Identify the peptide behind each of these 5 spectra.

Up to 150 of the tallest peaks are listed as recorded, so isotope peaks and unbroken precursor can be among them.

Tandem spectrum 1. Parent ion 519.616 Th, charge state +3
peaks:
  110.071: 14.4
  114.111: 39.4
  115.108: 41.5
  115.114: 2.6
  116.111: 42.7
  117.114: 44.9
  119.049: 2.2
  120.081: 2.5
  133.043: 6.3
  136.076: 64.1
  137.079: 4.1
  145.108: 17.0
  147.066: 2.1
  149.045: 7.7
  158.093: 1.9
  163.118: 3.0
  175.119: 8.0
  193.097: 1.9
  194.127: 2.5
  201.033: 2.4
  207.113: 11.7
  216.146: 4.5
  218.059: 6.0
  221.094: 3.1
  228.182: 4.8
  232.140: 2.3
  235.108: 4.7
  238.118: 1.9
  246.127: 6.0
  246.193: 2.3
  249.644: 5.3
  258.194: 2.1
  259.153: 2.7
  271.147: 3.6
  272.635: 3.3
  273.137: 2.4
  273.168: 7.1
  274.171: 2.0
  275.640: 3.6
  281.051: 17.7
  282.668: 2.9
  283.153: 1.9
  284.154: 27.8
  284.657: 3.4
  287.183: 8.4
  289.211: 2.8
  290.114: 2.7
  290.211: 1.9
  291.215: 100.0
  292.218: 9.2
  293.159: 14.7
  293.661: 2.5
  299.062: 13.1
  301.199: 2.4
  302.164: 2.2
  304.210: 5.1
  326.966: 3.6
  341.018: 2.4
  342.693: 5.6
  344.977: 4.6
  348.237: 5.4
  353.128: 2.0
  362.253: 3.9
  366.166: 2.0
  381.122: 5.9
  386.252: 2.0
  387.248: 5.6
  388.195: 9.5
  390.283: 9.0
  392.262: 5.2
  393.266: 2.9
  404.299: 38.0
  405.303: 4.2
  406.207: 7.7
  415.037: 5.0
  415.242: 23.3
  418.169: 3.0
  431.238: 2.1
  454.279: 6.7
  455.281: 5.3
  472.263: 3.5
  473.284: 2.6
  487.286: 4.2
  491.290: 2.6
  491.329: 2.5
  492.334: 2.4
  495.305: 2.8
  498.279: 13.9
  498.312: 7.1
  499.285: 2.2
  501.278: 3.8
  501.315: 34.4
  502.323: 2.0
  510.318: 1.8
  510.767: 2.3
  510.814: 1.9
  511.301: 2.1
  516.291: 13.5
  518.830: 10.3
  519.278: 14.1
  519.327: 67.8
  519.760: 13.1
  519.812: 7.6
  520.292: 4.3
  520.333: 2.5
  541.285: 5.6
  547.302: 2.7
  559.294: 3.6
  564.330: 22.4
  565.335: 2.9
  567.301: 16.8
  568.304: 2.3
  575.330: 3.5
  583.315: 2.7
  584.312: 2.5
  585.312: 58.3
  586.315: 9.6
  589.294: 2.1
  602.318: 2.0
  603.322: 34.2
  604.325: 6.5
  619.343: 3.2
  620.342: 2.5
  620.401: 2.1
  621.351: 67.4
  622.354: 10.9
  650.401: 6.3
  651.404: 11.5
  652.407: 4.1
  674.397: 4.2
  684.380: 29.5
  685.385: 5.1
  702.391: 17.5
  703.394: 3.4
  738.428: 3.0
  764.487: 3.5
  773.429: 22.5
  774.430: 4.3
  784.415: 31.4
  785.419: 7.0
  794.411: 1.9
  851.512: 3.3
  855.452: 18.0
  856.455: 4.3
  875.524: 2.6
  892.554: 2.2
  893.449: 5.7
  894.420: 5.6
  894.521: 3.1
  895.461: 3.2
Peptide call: (+144.10)-AAQTSVAYGC(+57.02)IK(+144.10)
How sure: 0.99
Calculated monoisotopic mass: 1555.8272 Da; Backbone bonds with an ion: 11 of 11; Observed mass: 1555.826 Da
Peak assignments:
  291.215 y1 +K(+144.10)
  404.299 y2 +I
  564.330 y3 +C(+57.02)
  282.668 y3(2+)
  621.351 y4 +G
  784.415 y5 +Y
  855.452 y6 +A
  216.146 b1 +(+144.10)-A
  287.183 b2 +A
  415.242 b3 +Q
  516.291 b4 +T
  603.322 b5 +S
  702.391 b6 +V
  773.429 b7 +A
  547.302 y3-NH3
  498.279 b4-H2O
  585.312 b5-H2O
  684.380 b6-H2O
  387.248 a3
  575.330 a5
  674.397 a6
  193.097 YG-CO internal
  207.113 AY-CO internal
  218.059 GC(+57.02) internal
  221.094 YG internal
  235.108 AY internal
  381.122 YGC(+57.02) internal
  133.043 imm. C(cam)
  136.076 imm. Y
  145.108 intact tag
  114.111 tag reporter
  115.108 tag reporter
  115.114 tag reporter
  116.111 tag reporter
  117.114 tag reporter
  137.079 imm. Y iso1
  292.218 y1 iso1
  405.303 y2 iso1
  499.285 b4-H2O iso1
  565.335 y3 iso1
  586.315 b5-H2O iso1
  604.325 b5 iso1
  622.354 y4 iso1
  685.385 b6-H2O iso1
  703.394 b6 iso1
  774.430 b7 iso1
  785.419 y5 iso1
  856.455 y6 iso1

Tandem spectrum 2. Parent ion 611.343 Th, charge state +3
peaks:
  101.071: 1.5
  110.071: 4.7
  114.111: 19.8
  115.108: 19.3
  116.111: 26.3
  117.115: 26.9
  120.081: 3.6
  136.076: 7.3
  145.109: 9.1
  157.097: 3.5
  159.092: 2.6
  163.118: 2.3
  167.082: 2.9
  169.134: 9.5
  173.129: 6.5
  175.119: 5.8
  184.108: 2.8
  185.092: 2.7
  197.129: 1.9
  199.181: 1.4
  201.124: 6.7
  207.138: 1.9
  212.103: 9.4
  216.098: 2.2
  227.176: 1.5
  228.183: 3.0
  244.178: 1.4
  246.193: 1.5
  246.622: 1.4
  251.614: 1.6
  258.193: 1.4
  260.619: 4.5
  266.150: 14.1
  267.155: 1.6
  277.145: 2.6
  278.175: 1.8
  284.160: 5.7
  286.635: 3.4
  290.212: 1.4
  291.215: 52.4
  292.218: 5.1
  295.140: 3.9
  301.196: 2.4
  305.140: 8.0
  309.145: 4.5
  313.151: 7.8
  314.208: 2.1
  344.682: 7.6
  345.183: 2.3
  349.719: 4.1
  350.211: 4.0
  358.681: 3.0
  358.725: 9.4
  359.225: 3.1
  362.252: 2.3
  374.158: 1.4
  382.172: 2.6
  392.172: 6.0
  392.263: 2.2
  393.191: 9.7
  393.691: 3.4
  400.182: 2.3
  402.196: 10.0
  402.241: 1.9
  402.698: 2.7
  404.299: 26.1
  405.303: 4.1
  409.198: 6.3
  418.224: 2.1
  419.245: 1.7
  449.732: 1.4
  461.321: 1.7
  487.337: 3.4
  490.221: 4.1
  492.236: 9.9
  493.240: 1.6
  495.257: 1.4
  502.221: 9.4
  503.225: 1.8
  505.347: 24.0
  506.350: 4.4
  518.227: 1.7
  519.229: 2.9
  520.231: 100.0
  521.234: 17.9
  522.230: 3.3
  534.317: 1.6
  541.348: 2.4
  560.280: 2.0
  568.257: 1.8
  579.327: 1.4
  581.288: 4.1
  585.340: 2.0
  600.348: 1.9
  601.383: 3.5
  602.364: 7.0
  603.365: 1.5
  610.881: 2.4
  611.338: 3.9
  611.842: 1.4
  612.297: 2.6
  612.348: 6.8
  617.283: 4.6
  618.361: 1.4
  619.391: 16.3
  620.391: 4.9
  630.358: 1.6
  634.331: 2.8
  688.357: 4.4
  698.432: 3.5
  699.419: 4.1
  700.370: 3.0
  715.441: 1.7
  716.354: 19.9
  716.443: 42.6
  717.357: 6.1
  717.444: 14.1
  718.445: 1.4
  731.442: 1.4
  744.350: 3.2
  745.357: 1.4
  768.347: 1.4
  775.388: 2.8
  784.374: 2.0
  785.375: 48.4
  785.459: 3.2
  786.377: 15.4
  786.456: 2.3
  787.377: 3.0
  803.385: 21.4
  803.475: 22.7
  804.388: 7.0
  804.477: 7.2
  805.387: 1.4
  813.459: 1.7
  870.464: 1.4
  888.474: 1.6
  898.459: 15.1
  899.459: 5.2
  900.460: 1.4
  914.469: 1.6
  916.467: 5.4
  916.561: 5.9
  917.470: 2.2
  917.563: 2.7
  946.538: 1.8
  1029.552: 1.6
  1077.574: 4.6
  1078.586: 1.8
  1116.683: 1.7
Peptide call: (+144.10)-C(+57.02)SQPVSILSPNTLK(+144.10)
How sure: 0.99
Calculated monoisotopic mass: 1831.0117 Da; Backbone bonds with an ion: 13 of 13; Observed mass: 1831.007 Da
Peak assignments:
  291.215 y1 +K(+144.10)
  404.299 y2 +L
  505.347 y3 +T
  619.391 y4 +N
  716.443 y5 +P
  358.725 y5(2+)
  803.475 y6 +S
  402.241 y6(2+)
  916.561 y7 +L
  1116.683 y9 +SI
  305.140 b1 +(+144.10)-C(+57.02)
  392.172 b2 +S
  520.231 b3 +Q
  617.283 b4 +P
  716.354 b5 +V
  803.385 b6 +S
  916.467 b7 +I
  1029.552 b8 +L
  487.337 y3-H2O
  601.383 y4-H2O
  602.364 y4-NH3
  301.196 y4-H2O(2+)
  698.432 y5-H2O
  699.419 y5-NH3
  349.719 y5-H2O(2+)
  350.211 y5-NH3(2+)
  785.459 y6-H2O
  374.158 b2-H2O
  502.221 b3-H2O
  785.375 b6-H2O
  898.459 b7-H2O
  277.145 a1
  492.236 a3
  688.357 a5
  775.388 a6
  888.474 a7
  157.097 SP-CO internal
  167.082 SP-H2O internal
  169.134 PV-CO internal
  173.129 SI-CO internal
  184.108 PN-CO internal
  185.092 SP internal
  197.129 PV internal
  199.181 IL-CO internal
  201.124 SI internal
  212.103 PN internal
  216.098 SQ internal
  227.176 IL internal
  266.150 PVS-H2O internal
  284.160 PVS internal
  295.140 SQP-H2O internal
  313.151 SQP internal
  314.208 SIL internal
  400.182 SPNT internal
  101.071 imm. Q
  145.109 intact tag
  114.111 tag reporter
  115.108 tag reporter
  116.111 tag reporter
  117.115 tag reporter
  267.155 PVS-H2O internal iso1
  292.218 y1 iso1
  359.225 y5(2+) iso1
  405.303 y2 iso1
  493.240 a3 iso1
  503.225 b3-H2O iso1
  506.350 y3 iso1
  521.234 b3 iso1
  603.365 y4-NH3 iso1
  620.391 y4 iso1
  717.357 b5 iso1
  717.444 y5 iso1
  718.445 y5 iso2
  786.377 b6-H2O iso1
  786.456 y6-H2O iso1
  787.377 b6-H2O iso2
  804.388 b6 iso1
  804.477 y6 iso1
  805.387 b6 iso2
  899.459 b7-H2O iso1
  900.460 b7-H2O iso2
  917.470 b7 iso1
  917.563 y7 iso1

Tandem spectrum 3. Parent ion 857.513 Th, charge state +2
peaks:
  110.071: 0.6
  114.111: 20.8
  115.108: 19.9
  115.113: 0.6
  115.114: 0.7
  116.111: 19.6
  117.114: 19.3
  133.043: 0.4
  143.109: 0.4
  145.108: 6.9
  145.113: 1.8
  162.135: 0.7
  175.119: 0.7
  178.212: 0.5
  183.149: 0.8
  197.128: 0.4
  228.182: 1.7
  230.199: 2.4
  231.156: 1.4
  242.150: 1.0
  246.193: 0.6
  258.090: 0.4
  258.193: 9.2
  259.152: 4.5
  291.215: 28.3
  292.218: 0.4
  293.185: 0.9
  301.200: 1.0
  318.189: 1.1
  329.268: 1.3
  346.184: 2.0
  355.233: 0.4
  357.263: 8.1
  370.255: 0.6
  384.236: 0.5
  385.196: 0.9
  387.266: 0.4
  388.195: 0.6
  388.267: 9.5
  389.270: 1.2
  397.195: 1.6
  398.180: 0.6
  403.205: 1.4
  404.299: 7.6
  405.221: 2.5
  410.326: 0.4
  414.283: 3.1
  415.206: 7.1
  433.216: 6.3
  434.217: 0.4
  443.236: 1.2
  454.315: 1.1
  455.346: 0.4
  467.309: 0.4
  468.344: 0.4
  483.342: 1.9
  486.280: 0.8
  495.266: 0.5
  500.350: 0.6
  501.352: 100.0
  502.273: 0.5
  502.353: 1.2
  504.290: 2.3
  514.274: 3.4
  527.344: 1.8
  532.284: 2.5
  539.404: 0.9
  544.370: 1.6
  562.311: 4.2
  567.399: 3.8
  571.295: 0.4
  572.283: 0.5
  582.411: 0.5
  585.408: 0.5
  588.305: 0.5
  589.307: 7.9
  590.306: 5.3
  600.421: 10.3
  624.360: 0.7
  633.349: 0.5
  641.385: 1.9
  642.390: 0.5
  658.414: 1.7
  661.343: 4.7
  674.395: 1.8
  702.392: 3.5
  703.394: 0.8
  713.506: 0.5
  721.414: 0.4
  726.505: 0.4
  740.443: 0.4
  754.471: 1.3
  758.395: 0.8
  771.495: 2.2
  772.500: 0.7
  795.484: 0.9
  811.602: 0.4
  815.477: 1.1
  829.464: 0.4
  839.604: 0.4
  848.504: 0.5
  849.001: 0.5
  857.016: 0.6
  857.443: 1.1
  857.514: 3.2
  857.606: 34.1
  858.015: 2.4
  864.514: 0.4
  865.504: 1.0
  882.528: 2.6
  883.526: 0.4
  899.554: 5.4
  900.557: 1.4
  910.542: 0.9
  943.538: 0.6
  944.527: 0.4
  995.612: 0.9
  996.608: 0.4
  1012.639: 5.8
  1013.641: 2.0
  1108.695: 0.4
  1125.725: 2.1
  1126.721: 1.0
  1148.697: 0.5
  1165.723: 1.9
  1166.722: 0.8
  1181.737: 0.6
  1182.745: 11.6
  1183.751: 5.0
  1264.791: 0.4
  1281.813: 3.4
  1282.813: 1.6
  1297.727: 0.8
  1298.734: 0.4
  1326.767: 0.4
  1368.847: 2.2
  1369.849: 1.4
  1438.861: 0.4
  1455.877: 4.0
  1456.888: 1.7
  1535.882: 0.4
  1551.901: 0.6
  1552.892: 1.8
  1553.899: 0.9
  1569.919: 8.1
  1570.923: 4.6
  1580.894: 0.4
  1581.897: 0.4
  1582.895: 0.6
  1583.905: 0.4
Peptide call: (+144.10)-NSSVGLIQLNRPK(+144.10)
How sure: 0.99
Calculated monoisotopic mass: 1713.0141 Da; Backbone bonds with an ion: 12 of 12; Observed mass: 1713.011 Da
Peak assignments:
  291.215 y1 +K(+144.10)
  388.267 y2 +P
  544.370 y3 +R
  658.414 y4 +N
  771.495 y5 +L
  899.554 y6 +Q
  1012.639 y7 +I
  1125.725 y8 +L
  1182.745 y9 +G
  1281.813 y10 +V
  1368.847 y11 +S
  1455.877 y12 +S
  259.152 b1 +(+144.10)-N
  346.184 b2 +S
  433.216 b3 +S
  532.284 b4 +V
  589.307 b5 +G
  702.392 b6 +L
  815.477 b7 +I
  943.538 b8 +Q
  1326.767 b11 +LNR
  370.255 y2-H2O
  527.344 y3-NH3
  641.385 y4-NH3
  754.471 y5-NH3
  882.528 y6-NH3
  995.612 y7-NH3
  1108.695 y8-NH3
  1165.723 y9-NH3
  1264.791 y10-NH3
  1438.861 y12-NH3
  415.206 b3-H2O
  514.274 b4-H2O
  571.295 b5-H2O
  572.283 b5-NH3
  231.156 a1
  318.189 a2
  405.221 a3
  504.290 a4
  674.395 a6
  848.504 precursor-H2O(2+)
  857.514 precursor(2+)
  242.150 IQ internal
  355.233 LIQ internal
  384.236 LNR internal
  145.108 intact tag
  114.111 tag reporter
  115.108 tag reporter
  115.113 tag reporter
  115.114 tag reporter
  116.111 tag reporter
  117.114 tag reporter
  292.218 y1 iso1
  389.270 y2 iso1
  434.217 b3 iso1
  590.306 b5 iso1
  642.390 y4-NH3 iso1
  703.394 b6 iso1
  772.500 y5 iso1
  849.001 precursor-H2O(2+) iso1
  858.015 precursor(2+) iso1
  883.526 y6-NH3 iso1
  900.557 y6 iso1
  996.608 y7-NH3 iso1
  1013.641 y7 iso1
  1126.721 y8 iso1
  1166.722 y9-NH3 iso1
  1183.751 y9 iso1
  1282.813 y10 iso1
  1369.849 y11 iso1
  1456.888 y12 iso1

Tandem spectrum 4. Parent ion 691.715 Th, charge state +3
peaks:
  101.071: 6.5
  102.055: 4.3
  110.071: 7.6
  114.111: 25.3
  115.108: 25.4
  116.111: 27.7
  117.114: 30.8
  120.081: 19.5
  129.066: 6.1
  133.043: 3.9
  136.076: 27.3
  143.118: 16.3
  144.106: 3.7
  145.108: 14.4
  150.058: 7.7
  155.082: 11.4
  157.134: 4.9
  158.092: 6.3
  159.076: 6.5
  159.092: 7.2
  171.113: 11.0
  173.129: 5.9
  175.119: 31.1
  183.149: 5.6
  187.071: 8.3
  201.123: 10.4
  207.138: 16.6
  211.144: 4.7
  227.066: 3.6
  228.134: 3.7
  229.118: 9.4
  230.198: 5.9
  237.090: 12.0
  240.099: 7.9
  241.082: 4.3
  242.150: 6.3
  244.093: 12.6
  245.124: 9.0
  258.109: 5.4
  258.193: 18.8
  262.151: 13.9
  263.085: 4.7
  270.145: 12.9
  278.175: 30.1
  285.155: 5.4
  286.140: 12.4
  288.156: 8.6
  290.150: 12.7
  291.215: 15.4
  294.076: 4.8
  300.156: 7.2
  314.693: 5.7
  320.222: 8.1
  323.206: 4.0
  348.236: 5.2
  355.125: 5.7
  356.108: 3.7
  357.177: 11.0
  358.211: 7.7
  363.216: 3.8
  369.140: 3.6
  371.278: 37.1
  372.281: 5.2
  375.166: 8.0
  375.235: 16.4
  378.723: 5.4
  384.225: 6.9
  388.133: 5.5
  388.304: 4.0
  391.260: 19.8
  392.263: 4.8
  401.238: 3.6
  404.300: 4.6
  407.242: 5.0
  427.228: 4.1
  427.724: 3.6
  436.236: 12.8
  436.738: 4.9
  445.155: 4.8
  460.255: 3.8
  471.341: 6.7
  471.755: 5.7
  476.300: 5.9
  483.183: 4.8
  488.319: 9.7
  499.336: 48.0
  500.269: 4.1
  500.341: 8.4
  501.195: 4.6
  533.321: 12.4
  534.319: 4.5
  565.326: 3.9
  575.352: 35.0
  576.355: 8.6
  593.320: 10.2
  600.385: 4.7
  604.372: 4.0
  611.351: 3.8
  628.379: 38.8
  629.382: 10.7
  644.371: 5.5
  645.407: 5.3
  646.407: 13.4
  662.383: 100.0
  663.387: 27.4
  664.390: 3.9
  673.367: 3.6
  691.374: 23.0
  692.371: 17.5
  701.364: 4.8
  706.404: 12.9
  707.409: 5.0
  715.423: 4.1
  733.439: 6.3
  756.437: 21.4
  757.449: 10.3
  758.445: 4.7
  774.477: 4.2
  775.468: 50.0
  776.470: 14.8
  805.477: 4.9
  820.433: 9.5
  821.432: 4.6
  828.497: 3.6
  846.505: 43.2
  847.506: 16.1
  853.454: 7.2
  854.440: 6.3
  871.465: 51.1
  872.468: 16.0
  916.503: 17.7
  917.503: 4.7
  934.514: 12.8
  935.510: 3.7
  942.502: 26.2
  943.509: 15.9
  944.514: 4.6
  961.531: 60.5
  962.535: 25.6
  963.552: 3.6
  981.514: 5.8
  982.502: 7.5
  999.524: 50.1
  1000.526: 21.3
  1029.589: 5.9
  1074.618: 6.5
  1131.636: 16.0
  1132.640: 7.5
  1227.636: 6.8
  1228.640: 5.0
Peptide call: (+144.10)-IIQEQDAGLDALSSIISR
How sure: 0.99
Calculated monoisotopic mass: 2072.1235 Da; Backbone bonds with an ion: 17 of 17; Observed mass: 2072.123 Da
Peak assignments:
  175.119 y1 +R
  262.151 y2 +S
  375.235 y3 +I
  488.319 y4 +I
  575.352 y5 +S
  662.383 y6 +S
  775.468 y7 +L
  846.505 y8 +A
  961.531 y9 +D
  1074.618 y10 +L
  1131.636 y11 +G
  258.193 b1 +(+144.10)-I
  371.278 b2 +I
  499.336 b3 +Q
  628.379 b4 +E
  756.437 b5 +Q
  871.465 b6 +D
  942.502 b7 +A
  999.524 b8 +G
  1227.636 b10 +LD
  158.092 y1-NH3
  245.124 y2-NH3
  358.211 y3-NH3
  644.371 y6-H2O
  828.497 y8-H2O
  611.351 b4-NH3
  853.454 b6-H2O
  854.440 b6-NH3
  981.514 b8-H2O
  982.502 b8-NH3
  230.198 a1
  471.341 a3
  600.385 a4
  129.066 AG internal
  143.118 GL-CO internal
  159.076 DA-CO internal
  171.113 GL internal
  173.129 LS-CO internal
  187.071 DA internal
  201.123 LS internal
  229.118 LD internal
  240.099 QE-H2O internal
  242.150 IQ internal
  244.093 QD internal
  258.109 QE internal
  270.145 LSS-H2O internal
  286.140 GLD internal
  288.156 LSS internal
  300.156 LDA internal
  357.177 DAGL internal
  401.238 LSSI internal
  501.195 QEQD internal
  101.071 imm. Q
  102.055 imm. E
  145.108 intact tag
  114.111 tag reporter
  115.108 tag reporter
  116.111 tag reporter
  117.114 tag reporter
  372.281 b2 iso1
  500.341 b3 iso1
  576.355 y5 iso1
  629.382 b4 iso1
  663.387 y6 iso1
  664.390 y6 iso2
  776.470 y7 iso1
  847.506 y8 iso1
  872.468 b6 iso1
  943.509 b7 iso1
  944.514 b7 iso2
  962.535 y9 iso1
  1000.526 b8 iso1
  1132.640 y11 iso1
  1228.640 b10 iso1

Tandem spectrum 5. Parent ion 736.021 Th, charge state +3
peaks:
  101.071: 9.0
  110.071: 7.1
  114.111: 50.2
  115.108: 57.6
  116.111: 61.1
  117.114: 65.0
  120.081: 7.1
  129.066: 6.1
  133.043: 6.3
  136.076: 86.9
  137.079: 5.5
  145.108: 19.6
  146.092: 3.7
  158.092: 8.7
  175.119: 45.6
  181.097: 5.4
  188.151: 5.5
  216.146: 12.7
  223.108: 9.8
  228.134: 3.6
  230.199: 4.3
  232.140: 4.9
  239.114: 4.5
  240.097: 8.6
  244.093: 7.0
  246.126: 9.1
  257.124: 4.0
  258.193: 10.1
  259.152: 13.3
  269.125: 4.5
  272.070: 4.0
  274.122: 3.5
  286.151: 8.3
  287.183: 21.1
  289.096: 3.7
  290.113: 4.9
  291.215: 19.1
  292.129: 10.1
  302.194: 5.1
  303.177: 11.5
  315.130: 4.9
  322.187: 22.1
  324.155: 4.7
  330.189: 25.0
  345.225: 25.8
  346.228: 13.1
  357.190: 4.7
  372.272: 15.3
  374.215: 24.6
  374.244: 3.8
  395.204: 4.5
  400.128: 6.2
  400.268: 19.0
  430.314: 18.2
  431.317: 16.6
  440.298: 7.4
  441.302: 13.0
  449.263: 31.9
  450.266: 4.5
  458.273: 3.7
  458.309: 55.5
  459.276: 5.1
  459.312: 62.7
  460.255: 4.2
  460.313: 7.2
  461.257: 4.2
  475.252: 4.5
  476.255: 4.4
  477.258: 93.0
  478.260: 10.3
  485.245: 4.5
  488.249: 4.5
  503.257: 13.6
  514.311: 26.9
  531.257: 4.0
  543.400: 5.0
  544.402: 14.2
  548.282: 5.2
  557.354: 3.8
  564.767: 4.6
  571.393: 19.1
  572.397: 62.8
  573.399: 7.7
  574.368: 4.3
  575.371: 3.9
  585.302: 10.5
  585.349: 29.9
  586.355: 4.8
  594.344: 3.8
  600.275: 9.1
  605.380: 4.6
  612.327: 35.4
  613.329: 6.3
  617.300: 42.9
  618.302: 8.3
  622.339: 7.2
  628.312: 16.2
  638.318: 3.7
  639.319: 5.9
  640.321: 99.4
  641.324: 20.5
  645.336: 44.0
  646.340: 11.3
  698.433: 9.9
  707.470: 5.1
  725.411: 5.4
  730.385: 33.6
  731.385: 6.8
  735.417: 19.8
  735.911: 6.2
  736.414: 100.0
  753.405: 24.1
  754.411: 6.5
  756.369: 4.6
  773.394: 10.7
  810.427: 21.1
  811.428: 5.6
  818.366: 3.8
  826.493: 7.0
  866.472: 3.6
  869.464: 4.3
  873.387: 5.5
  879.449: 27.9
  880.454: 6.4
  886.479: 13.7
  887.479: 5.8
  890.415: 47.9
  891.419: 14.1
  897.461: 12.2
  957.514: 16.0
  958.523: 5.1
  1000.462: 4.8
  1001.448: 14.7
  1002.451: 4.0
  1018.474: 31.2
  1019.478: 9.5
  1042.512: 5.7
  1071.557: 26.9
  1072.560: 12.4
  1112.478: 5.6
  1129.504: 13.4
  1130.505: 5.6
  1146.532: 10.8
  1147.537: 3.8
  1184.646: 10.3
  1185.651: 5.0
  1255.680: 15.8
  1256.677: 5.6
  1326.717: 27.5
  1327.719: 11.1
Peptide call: (+144.10)-NAFYIGSYQQC(+57.02)INEAQR
How sure: 0.99
Calculated monoisotopic mass: 2205.0395 Da; Backbone bonds with an ion: 16 of 16; Observed mass: 2205.041 Da
Peak assignments:
  175.119 y1 +R
  303.177 y2 +Q
  374.215 y3 +A
  503.257 y4 +E
  617.300 y5 +N
  730.385 y6 +I
  890.415 y7 +C(+57.02)
  1018.474 y8 +Q
  1146.532 y9 +Q
  259.152 b1 +(+144.10)-N
  330.189 b2 +A
  477.258 b3 +F
  640.321 b4 +Y
  753.405 b5 +I
  810.427 b6 +G
  897.461 b7 +S
  158.092 y1-NH3
  286.151 y2-NH3
  357.190 y3-NH3
  485.245 y4-H2O
  600.275 y5-NH3
  873.387 y7-NH3
  1000.462 y8-H2O
  1001.448 y8-NH3
  1129.504 y9-NH3
  564.767 y9-H2O(2+)
  879.449 b7-H2O
  1042.512 b8-H2O
  302.194 a2
  449.263 a3
  612.327 a4
  725.411 a5
  869.464 a7
  228.134 IN internal
  244.093 NE internal
  246.126 C(+57.02)I-CO internal
  257.124 QQ internal
  274.122 C(+57.02)I internal
  289.096 QC(+57.02) internal
  292.129 YQ internal
  315.130 NEA internal
  101.071 imm. Q
  120.081 imm. F
  133.043 imm. C(cam)
  136.076 imm. Y
  145.108 intact tag
  114.111 tag reporter
  115.108 tag reporter
  116.111 tag reporter
  117.114 tag reporter
  137.079 imm. Y iso1
  450.266 a3 iso1
  478.260 b3 iso1
  613.329 a4 iso1
  618.302 y5 iso1
  641.324 b4 iso1
  731.385 y6 iso1
  754.411 b5 iso1
  811.428 b6 iso1
  880.454 b7-H2O iso1
  891.419 y7 iso1
  1002.451 y8-NH3 iso1
  1019.478 y8 iso1
  1130.505 y9-NH3 iso1
  1147.537 y9 iso1

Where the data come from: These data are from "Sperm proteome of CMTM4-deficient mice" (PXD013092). Derived from Mus musculus. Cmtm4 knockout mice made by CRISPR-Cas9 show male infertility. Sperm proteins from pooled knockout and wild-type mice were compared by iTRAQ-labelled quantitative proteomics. Sample details: material: sperm; itraq mix: Cmtm4 knockout and wild type. The protein sample was treated with trypsin for digestion. Data were collected on Q Exactive.